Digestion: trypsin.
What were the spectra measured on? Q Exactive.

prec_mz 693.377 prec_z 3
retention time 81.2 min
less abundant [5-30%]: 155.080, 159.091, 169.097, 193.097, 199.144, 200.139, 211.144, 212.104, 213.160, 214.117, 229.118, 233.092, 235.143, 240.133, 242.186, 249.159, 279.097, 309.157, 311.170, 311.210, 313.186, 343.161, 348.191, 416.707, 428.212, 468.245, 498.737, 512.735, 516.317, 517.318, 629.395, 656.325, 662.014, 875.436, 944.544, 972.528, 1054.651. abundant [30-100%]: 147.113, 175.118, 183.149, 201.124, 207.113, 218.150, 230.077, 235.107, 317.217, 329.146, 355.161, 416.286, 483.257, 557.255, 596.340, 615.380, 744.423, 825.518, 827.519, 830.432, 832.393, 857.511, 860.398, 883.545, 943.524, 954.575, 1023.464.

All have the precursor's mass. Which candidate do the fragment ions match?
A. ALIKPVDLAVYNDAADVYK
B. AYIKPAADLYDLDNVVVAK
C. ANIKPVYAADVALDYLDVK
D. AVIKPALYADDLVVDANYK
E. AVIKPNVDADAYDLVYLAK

B fits best. b and y ion matches: 1 for A, 12 for B, 1 for C, 1 for D and 2 for E.

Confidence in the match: very strong, 99%
Peak assignments: y1+ at 147.113; y2-H2O+ at 200.139; y2-NH3+ at 201.124; a2+ at 207.113; y2+ at 218.150; b2+ at 235.107; int. PAA at 240.133; int. NVV at 313.186; y3+ at 317.217; int. DNV at 329.146; int. LDN at 343.161; b3+ at 348.191; int. PAAD at 355.161; y4+ at 416.286; int. DNVV at 428.212; int. PAADL at 468.245; y6+ at 629.395; y7+ at 744.423; b8+ at 830.432; y8+ at 857.511; b9+ at 943.524; y9+ at 972.528